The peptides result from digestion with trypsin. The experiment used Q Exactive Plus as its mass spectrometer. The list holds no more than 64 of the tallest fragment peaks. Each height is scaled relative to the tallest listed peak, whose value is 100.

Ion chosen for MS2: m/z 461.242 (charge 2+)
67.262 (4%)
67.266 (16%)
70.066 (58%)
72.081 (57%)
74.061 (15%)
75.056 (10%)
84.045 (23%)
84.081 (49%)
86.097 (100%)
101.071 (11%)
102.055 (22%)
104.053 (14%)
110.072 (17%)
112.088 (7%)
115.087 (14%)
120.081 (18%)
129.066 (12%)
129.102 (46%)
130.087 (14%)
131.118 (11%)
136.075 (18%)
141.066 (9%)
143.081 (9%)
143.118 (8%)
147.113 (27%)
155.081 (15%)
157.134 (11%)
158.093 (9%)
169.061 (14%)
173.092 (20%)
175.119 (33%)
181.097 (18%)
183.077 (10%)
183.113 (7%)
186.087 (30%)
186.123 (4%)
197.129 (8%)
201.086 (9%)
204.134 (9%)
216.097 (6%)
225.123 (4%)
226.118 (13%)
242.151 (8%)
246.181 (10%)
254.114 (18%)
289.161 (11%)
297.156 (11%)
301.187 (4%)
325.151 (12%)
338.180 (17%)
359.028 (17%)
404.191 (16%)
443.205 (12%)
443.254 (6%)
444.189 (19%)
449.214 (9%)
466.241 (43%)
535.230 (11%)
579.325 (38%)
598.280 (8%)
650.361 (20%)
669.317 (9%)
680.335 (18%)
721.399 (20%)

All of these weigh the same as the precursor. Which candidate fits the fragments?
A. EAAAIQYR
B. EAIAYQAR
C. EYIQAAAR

Answer: A

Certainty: secure, 99%
Peak identities: 175.119 is y1; 338.180 is y2; 466.241 is y3; 579.325 is y4; 650.361 is y5; 721.399 is y6; 201.086 is b2; 158.093 is y1-NH3; 449.214 is y3-NH3; 183.077 is b2-H2O; 254.114 is b3-H2O; 325.151 is b4-H2O; 102.055 is a1; 173.092 is a2; 84.045 is imm E-H2O; 86.097 is imm L/I; 101.071 is imm Q; 112.088 is imm R-NH3; 136.075 is imm Y